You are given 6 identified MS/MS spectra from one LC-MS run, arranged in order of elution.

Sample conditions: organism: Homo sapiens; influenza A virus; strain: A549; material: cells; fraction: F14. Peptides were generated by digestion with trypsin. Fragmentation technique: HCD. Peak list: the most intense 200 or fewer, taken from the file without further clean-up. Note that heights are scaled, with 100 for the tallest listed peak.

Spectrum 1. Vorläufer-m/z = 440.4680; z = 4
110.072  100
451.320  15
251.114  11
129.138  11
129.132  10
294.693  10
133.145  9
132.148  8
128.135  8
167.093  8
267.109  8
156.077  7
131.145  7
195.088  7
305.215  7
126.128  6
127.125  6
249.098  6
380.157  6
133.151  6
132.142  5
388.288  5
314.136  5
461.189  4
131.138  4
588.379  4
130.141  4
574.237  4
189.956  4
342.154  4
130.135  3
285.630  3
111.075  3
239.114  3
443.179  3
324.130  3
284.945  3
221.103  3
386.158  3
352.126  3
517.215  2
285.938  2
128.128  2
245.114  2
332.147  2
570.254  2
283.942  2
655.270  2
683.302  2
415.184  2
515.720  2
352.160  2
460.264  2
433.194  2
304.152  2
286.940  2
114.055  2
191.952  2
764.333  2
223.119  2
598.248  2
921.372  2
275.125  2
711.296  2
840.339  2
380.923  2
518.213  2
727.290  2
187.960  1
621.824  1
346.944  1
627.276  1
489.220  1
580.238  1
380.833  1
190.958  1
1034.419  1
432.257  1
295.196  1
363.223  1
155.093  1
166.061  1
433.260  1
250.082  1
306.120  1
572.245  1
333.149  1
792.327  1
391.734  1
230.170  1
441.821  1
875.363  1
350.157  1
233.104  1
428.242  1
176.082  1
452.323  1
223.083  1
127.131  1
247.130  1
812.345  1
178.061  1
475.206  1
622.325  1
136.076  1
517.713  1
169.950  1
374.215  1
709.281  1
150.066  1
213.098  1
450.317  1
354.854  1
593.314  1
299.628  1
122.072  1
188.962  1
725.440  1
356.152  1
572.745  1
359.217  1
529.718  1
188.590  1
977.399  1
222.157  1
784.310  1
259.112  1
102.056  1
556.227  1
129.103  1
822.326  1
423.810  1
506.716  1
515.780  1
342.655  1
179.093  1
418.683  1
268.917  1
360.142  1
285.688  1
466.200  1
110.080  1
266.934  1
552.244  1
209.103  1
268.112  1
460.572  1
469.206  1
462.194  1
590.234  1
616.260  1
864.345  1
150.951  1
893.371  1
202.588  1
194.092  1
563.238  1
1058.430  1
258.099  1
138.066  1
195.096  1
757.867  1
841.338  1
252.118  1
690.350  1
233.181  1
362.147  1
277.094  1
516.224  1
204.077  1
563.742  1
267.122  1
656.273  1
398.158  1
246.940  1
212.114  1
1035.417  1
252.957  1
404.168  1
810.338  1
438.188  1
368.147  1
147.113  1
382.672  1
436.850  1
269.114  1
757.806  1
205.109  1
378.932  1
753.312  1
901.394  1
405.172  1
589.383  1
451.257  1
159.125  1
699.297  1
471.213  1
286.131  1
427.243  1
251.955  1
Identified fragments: 451.320 y1; 588.379 y2; 294.693 y2^2+; 725.440 y3; 363.223 y3^2+; 391.734 y4^2+; 460.264 y5^2+; 593.314 y7^2+; 621.824 y8^2+; 690.350 y9^2+; 460.572 y9^3+; 114.055 b1; 251.114 b2; 380.157 b3; 517.215 b4; 259.112 b4^2+; 574.237 b5; 711.296 b6; 356.152 b6^2+; 840.339 b7; 977.399 b8; 1034.419 b9; 436.850 b11^3+; 515.780 y6-H2O^2+; 233.104 b2-H2O; 362.147 b3-H2O; 556.227 b5-H2O; 822.326 b7-H2O; 223.119 a2; 352.160 a3; 489.220 a4; 683.302 a6; 812.345 a7; 167.093 HG-CO internal; 195.088 HG internal; 239.114 HE-CO internal; 247.130 HH-CO internal; 249.098 HE-H2O internal; 267.109 HE internal; 275.125 HH internal; 306.120 EHG-H2O internal; 324.130 EHG internal; 332.147 HGH internal; 386.158 HEH-H2O internal; 404.168 HEH internal; 461.189 HEHG internal; 469.206 HGHH internal; 102.056 imm. E; 110.072 imm. H; 305.215 whole tag; 126.128 tag reporter; 127.125 tag reporter; 127.131 tag reporter; 128.128 tag reporter; 128.135 tag reporter; 129.132 tag reporter; 129.138 tag reporter; 130.135 tag reporter; 130.141 tag reporter; 131.138 tag reporter; 131.145 tag reporter; 132.142 tag reporter; 132.148 tag reporter; 133.145 tag reporter; 133.151 tag reporter; 111.075 imm. H 13C; 252.118 b2 13C; 268.112 HE internal 13C; 295.196 y2^2+ 13C; 452.323 y1 13C; 462.194 HEHG internal 13C; 589.383 y2 13C; 622.325 y8^2+ 13C; 841.338 b7 13C; 1035.417 b9 13C
Best candidate: [+42.0106]-AHEHGHEHGHHK[+304.2071]
Confidence: 0.99
PTMs: acetylation on the N-terminus and a TMTpro tag on K12
Matched intensity: 70%
Measured neutral mass: 1757.843 Da
Order taken from the database: none

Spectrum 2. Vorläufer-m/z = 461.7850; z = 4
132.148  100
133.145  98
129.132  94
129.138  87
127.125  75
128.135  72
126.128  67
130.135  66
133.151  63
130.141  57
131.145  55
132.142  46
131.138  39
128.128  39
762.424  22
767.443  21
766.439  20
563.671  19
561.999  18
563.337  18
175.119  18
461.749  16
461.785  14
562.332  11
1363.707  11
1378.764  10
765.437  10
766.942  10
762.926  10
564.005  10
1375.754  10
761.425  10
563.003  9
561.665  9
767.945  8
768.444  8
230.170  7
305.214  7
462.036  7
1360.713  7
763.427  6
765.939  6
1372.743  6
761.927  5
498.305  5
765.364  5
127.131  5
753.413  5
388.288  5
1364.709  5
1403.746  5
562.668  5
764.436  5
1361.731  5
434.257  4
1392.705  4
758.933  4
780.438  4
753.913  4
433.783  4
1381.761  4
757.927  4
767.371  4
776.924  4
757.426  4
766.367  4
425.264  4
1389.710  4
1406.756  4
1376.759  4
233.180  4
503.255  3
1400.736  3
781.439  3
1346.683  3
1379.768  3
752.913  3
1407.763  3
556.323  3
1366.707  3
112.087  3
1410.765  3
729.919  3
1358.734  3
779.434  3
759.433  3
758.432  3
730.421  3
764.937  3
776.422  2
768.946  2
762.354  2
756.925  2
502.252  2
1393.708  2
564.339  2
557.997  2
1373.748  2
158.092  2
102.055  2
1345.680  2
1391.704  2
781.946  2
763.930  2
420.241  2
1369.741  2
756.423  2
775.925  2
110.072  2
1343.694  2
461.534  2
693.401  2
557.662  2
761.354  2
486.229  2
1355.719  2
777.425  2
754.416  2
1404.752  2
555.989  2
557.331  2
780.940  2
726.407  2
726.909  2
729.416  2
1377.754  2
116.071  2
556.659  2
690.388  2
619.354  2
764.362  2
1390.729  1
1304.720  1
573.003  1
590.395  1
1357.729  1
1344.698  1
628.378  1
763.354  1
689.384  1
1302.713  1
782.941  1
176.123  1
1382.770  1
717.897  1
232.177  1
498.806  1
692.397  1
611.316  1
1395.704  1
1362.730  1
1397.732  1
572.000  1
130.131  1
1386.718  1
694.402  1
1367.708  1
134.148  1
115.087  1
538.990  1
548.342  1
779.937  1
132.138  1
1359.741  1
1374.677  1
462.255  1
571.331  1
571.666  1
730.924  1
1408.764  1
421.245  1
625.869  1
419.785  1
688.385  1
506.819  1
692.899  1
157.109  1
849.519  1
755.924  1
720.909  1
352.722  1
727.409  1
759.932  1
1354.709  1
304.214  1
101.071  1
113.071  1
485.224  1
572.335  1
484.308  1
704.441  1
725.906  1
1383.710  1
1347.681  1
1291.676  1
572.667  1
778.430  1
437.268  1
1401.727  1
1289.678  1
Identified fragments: 175.119 y1; 304.214 y2^2+; 849.519 y4; 425.264 y4^2+; 434.257 b1; 433.783 b2^2+; 498.305 b3^2+; 619.354 b5^2+; 157.109 y1-H2O; 158.092 y1-NH3; 590.395 y2-NH3; 704.441 y3-NH3; 352.722 y3-NH3^2+; 461.785 precursor^4+; 101.071 imm. Q; 102.055 imm. E; 112.087 imm. R-NH3; 305.214 whole tag; 126.128 tag reporter; 127.125 tag reporter; 127.131 tag reporter; 128.128 tag reporter; 128.135 tag reporter; 129.132 tag reporter; 129.138 tag reporter; 130.131 tag reporter; 130.135 tag reporter; 130.141 tag reporter; 131.138 tag reporter; 131.145 tag reporter; 132.138 tag reporter; 132.142 tag reporter; 132.148 tag reporter; 133.145 tag reporter; 133.151 tag reporter; 134.148 tag reporter; 176.123 y1 13C; 462.036 precursor^4+ 13C; 498.806 b3^2+ 13C
Best candidate: [+304.2071]-EK[+304.2071]EQNK[+304.2071]R
Confidence: 0.90
PTMs: a TMTpro tag on the N-terminus, a TMTpro tag on K2 and a TMTpro tag on K6
Matched intensity: 64%
Measured neutral mass: 1843.111 Da
Order taken from the database: Q4-N5

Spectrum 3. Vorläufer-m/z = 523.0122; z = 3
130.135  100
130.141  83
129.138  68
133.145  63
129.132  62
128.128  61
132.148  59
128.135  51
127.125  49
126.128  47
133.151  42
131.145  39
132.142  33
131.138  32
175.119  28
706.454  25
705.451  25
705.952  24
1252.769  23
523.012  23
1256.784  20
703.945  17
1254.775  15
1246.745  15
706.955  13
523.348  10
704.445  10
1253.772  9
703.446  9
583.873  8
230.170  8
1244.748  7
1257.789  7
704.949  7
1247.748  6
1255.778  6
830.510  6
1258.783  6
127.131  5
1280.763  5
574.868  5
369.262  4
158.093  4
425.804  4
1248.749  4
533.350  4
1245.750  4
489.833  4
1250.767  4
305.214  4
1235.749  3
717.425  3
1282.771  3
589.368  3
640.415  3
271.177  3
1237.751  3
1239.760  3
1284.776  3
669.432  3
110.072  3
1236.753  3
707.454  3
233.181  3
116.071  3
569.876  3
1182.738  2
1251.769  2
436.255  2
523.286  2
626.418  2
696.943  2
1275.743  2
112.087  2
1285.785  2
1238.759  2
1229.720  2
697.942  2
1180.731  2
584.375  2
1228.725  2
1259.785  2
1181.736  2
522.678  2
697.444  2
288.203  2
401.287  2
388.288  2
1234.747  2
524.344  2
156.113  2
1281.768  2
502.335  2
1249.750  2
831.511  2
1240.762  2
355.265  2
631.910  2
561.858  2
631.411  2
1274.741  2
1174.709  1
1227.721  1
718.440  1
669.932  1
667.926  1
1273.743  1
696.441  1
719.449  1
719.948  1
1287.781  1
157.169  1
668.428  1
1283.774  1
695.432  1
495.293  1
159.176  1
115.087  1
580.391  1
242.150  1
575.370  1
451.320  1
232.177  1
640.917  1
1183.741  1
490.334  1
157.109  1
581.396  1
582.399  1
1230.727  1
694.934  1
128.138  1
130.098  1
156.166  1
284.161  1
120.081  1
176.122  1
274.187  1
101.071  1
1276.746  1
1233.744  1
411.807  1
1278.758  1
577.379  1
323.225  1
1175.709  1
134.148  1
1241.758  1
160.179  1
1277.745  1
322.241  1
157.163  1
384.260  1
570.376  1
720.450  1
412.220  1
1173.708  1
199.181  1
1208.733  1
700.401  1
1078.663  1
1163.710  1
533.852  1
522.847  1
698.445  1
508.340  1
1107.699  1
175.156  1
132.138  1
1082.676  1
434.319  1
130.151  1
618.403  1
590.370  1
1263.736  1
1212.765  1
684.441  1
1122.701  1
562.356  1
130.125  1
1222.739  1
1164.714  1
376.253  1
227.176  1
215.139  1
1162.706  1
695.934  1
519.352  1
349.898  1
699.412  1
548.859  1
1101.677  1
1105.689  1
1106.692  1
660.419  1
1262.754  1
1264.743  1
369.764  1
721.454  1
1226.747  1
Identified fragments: 175.119 y1; 288.203 y2; 401.287 y3; 502.335 y4; 589.368 y5; 717.425 y6; 830.510 y7; 369.262 b1^2+; 425.804 b2^2+; 489.833 b3^2+; 533.350 b4^2+; 583.873 b5^2+; 640.415 b6^2+; 157.109 y1-H2O; 158.093 y1-NH3; 271.177 y2-NH3; 384.260 y3-NH3; 699.412 y6-H2O; 700.401 y6-NH3; 574.868 b5-H2O^2+; 631.411 b6-H2O^2+; 523.012 precursor^3+; 101.071 imm. Q; 112.087 imm. R-NH3; 305.214 whole tag; 126.128 tag reporter; 127.125 tag reporter; 127.131 tag reporter; 128.128 tag reporter; 128.135 tag reporter; 128.138 tag reporter; 129.132 tag reporter; 129.138 tag reporter; 130.135 tag reporter; 130.141 tag reporter; 131.138 tag reporter; 131.145 tag reporter; 132.138 tag reporter; 132.142 tag reporter; 132.148 tag reporter; 133.145 tag reporter; 133.151 tag reporter; 134.148 tag reporter; 176.122 y1 13C; 369.764 b1^2+ 13C; 490.334 b3^2+ 13C; 523.348 precursor^3+ 13C; 533.852 b4^2+ 13C; 575.370 b5-H2O^2+ 13C; 584.375 b5^2+ 13C; 590.370 y5 13C; 631.910 b6-H2O^2+ 13C; 640.917 b6^2+ 13C; 831.511 y7 13C
Best candidate: [+304.2071]-K[+304.2071]LQSTLLR
Confidence: 0.99
PTMs: a TMTpro tag on the N-terminus and a TMTpro tag on K1
Matched intensity: 68%
Measured neutral mass: 1566.015 Da
Order taken from the database: none

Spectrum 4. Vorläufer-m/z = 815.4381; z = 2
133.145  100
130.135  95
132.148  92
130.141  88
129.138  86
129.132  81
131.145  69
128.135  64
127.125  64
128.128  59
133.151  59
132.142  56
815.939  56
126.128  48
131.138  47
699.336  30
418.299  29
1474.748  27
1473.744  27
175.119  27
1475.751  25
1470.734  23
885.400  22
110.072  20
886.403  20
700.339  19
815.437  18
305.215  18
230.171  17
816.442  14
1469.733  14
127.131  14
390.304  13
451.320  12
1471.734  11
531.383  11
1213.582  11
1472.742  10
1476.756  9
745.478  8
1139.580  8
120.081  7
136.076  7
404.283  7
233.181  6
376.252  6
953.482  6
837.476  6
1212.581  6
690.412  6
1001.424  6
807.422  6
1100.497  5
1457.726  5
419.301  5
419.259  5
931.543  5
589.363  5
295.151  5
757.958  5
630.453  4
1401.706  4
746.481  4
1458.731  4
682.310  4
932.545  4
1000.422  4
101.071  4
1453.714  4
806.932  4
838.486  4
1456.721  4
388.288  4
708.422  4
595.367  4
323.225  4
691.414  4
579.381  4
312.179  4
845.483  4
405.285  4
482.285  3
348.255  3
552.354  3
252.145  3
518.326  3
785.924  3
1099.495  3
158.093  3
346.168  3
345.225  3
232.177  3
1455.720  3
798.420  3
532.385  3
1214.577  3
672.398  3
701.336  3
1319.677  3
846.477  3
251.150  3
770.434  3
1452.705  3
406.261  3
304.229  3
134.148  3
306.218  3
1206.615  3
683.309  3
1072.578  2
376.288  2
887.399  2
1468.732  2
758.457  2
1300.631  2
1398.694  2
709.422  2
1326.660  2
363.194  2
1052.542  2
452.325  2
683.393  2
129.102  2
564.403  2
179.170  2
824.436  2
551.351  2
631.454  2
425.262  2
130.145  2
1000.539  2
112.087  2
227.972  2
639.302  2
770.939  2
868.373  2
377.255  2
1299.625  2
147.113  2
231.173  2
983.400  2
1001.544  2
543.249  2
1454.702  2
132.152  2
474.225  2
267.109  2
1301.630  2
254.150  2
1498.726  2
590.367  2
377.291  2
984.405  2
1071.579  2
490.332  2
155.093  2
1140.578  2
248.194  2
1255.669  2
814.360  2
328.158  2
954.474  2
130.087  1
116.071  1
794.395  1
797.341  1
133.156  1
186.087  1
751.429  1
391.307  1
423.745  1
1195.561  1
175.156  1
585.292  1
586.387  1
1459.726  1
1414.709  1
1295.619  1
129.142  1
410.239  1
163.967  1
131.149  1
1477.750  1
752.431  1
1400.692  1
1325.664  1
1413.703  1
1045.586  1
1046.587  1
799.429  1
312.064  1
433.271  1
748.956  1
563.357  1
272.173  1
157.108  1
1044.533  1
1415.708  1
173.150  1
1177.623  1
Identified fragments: 175.119 y1; 312.179 y2; 425.262 y3; 585.292 y4; 699.336 y5; 885.400 y7; 1000.422 y8; 1099.495 y9; 1212.581 y10; 418.299 b1; 531.383 b2; 630.453 b3; 745.478 b4; 931.543 b6; 1045.586 b7; 157.108 y1-H2O; 158.093 y1-NH3; 295.151 y2-NH3; 682.310 y5-NH3; 797.341 y6-NH3; 868.373 y7-NH3; 983.400 y8-NH3; 1195.561 y10-NH3; 390.304 a1; 806.932 precursor-NH3^2+; 815.437 precursor^2+; 110.072 imm. H; 112.087 imm. R-NH3; 305.215 whole tag; 126.128 tag reporter; 127.125 tag reporter; 127.131 tag reporter; 128.128 tag reporter; 128.135 tag reporter; 129.132 tag reporter; 129.138 tag reporter; 129.142 tag reporter; 130.135 tag reporter; 130.141 tag reporter; 130.145 tag reporter; 131.138 tag reporter; 131.145 tag reporter; 131.149 tag reporter; 132.142 tag reporter; 132.148 tag reporter; 132.152 tag reporter; 133.145 tag reporter; 133.151 tag reporter; 133.156 tag reporter; 134.148 tag reporter; 306.218 whole tag 13C; 391.307 a1 13C; 419.301 b1 13C; 532.385 b2 13C; 631.454 b3 13C; 683.309 y5-NH3 13C; 700.339 y5 13C; 701.336 y5 13C2; 746.481 b4 13C; 886.403 y7 13C; 887.399 y7 13C2; 932.545 b6 13C; 984.405 y8-NH3 13C; 1046.587 b7 13C
Best candidate: [+304.2071]-LLVDADNC[+57.0215]LHR
Confidence: 0.99
PTMs: a TMTpro tag on the N-terminus and carbamidomethylation on C8
Matched intensity: 70%
Measured neutral mass: 1628.862 Da
Order taken from the database: A5-D6

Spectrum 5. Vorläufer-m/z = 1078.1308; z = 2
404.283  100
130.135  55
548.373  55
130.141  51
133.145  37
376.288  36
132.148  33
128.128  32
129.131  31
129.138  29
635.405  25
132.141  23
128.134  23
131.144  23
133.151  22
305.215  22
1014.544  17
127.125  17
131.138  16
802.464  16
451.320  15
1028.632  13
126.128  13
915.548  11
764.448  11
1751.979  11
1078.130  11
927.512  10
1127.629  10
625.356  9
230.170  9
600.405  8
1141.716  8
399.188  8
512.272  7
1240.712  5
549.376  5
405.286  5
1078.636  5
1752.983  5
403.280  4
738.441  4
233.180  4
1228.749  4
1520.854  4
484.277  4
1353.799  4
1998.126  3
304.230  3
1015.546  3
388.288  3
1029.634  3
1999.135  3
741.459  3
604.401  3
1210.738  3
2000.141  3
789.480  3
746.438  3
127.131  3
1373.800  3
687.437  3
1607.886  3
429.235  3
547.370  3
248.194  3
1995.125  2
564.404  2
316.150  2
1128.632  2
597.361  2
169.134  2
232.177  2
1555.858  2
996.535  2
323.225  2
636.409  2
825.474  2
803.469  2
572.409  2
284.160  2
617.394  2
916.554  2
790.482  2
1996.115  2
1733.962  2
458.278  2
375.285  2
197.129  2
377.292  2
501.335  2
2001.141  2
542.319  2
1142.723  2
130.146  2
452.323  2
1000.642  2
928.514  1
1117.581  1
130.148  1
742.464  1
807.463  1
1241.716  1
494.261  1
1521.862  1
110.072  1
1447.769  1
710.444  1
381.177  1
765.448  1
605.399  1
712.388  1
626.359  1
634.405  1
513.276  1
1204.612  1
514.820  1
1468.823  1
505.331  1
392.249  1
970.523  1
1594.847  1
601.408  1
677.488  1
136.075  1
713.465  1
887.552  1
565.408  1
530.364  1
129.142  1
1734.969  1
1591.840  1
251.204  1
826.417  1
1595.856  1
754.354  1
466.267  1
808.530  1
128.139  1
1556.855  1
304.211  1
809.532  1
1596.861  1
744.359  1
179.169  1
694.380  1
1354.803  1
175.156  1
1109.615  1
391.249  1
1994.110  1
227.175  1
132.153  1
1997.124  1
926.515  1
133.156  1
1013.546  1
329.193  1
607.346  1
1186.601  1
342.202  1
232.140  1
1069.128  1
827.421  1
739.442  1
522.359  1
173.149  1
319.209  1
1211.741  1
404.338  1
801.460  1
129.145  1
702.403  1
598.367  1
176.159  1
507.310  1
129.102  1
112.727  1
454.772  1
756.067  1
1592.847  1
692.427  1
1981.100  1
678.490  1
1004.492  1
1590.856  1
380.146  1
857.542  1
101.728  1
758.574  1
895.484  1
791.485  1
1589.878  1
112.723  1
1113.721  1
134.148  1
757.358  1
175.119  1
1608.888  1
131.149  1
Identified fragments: 451.320 y1; 548.373 y2; 635.405 y3; 764.448 y4; 927.512 y5; 1014.544 y6; 1127.629 y7; 1240.712 y8; 1353.799 y9; 1468.823 y10; 1555.858 y11; 1751.979 y13; 404.283 b1; 501.335 b2; 600.405 b3; 687.437 b4; 802.464 b5; 915.548 b6; 1028.632 b7; 1141.716 b8; 1228.749 b9; 1520.854 b11; 1607.886 b12; 530.364 y2-H2O; 617.394 y3-H2O; 746.438 y4-H2O; 996.535 y6-H2O; 1109.615 y7-H2O; 1733.962 y13-H2O; 1210.738 b9-H2O; 1373.800 b10-H2O; 1589.878 b12-H2O; 376.288 a1; 572.409 a3; 887.552 a6; 1000.642 a7; 1113.721 a8; 1069.128 precursor-H2O^2+; 1078.130 precursor^2+; 169.134 PV-CO internal; 197.129 PV internal; 227.175 LL internal; 284.160 PVS internal; 316.150 SDL internal; 342.202 DLL internal; 380.146 SYE internal; 399.188 PVSD internal; 429.235 SDLL internal; 512.272 PVSDL internal; 625.356 PVSDLL internal; 136.075 imm. Y; 305.215 whole tag; 126.128 tag reporter; 127.125 tag reporter; 127.131 tag reporter; 128.128 tag reporter; 128.134 tag reporter; 128.139 tag reporter; 129.131 tag reporter; 129.138 tag reporter; 129.142 tag reporter; 129.145 tag reporter; 130.135 tag reporter; 130.141 tag reporter; 130.146 tag reporter; 130.148 tag reporter; 131.138 tag reporter; 131.144 tag reporter; 131.149 tag reporter; 132.141 tag reporter; 132.148 tag reporter; 132.153 tag reporter; 133.145 tag reporter; 133.151 tag reporter; 133.156 tag reporter; 134.148 tag reporter; 377.292 a1 13C; 405.286 b1 13C; 452.323 y1 13C; 513.276 PVSDL internal 13C; 549.376 y2 13C; 601.408 b3 13C; 626.359 PVSDLL internal 13C; 636.409 y3 13C; 765.448 y4 13C; 803.469 b5 13C; 916.554 b6 13C; 928.514 y5 13C; 1015.546 y6 13C; 1029.634 b7 13C; 1078.636 precursor^2+ 13C; 1128.632 y7 13C; 1142.723 b8 13C; 1211.741 b9-H2O 13C; 1241.716 y8 13C; 1354.803 y9 13C; 1521.862 b11 13C; 1556.855 y11 13C; 1608.888 b12 13C; 1734.969 y13-H2O 13C; 1752.983 y13 13C
Best candidate: [+304.2071]-VPVSDLLLSYESPK[+304.2071]
Confidence: 0.99
PTMs: a TMTpro tag on the N-terminus and a TMTpro tag on K14
Matched intensity: 87%
Measured neutral mass: 2154.247 Da
Order taken from the database: none

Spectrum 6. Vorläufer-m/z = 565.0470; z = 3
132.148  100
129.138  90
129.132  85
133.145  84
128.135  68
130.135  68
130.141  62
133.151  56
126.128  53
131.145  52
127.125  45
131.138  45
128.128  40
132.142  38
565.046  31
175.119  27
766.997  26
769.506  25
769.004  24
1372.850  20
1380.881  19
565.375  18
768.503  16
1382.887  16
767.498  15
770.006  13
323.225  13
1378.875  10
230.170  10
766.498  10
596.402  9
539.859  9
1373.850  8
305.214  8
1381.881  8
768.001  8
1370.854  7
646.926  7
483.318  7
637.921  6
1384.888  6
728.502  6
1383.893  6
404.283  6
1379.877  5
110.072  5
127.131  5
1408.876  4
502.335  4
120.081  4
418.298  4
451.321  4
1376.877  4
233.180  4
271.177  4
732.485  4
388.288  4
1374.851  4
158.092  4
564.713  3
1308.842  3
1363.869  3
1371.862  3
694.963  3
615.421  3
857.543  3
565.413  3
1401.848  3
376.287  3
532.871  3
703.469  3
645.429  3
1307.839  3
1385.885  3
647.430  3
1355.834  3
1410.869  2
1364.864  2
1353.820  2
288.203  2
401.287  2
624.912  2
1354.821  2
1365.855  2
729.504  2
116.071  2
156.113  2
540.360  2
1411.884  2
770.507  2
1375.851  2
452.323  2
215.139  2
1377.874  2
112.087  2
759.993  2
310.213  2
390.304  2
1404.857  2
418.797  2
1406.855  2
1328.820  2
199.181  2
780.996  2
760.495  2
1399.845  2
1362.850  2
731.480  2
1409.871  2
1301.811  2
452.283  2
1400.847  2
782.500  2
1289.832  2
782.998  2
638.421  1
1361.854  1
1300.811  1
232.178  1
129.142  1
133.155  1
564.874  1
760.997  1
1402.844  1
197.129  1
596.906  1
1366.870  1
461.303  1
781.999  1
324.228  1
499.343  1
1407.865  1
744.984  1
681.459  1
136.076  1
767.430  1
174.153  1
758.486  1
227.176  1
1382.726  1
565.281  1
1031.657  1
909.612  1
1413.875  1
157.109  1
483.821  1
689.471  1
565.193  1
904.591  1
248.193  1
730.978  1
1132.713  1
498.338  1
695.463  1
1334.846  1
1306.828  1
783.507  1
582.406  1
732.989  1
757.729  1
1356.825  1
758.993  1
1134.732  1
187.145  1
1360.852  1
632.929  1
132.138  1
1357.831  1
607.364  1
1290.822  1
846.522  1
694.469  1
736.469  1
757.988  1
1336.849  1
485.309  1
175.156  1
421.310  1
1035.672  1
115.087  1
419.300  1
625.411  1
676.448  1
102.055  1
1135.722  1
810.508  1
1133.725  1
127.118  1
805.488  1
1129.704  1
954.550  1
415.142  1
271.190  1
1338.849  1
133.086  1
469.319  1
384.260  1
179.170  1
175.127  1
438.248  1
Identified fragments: 175.119 y1; 288.203 y2; 401.287 y3; 502.335 y4; 615.421 y5; 728.502 y6; 857.543 y7; 645.429 y8^2+; 404.283 b1; 483.318 b3^2+; 539.859 b4^2+; 596.402 b5^2+; 646.926 b6^2+; 703.469 b7^2+; 157.109 y1-H2O; 158.092 y1-NH3; 271.177 y2-NH3; 384.260 y3-NH3; 485.309 y4-NH3; 637.921 b6-H2O^2+; 694.469 b7-H2O^2+; 376.287 a1; 565.046 precursor^3+; 102.055 imm. E; 112.087 imm. R-NH3; 305.214 whole tag; 126.128 tag reporter; 127.118 tag reporter; 127.125 tag reporter; 127.131 tag reporter; 128.128 tag reporter; 128.135 tag reporter; 129.132 tag reporter; 129.138 tag reporter; 129.142 tag reporter; 130.135 tag reporter; 130.141 tag reporter; 131.138 tag reporter; 131.145 tag reporter; 132.138 tag reporter; 132.142 tag reporter; 132.148 tag reporter; 133.145 tag reporter; 133.151 tag reporter; 133.155 tag reporter; 483.821 b3^2+ 13C; 540.360 b4^2+ 13C; 596.906 b5^2+ 13C; 638.421 b6-H2O^2+ 13C; 647.430 b6^2+ 13C; 729.504 y6 13C
Best candidate: [+304.2071]-VK[+304.2071]ELLTLIR
Confidence: 0.99
PTMs: a TMTpro tag on the N-terminus and a TMTpro tag on K2
Matched intensity: 68%
Measured neutral mass: 1692.119 Da
Order taken from the database: none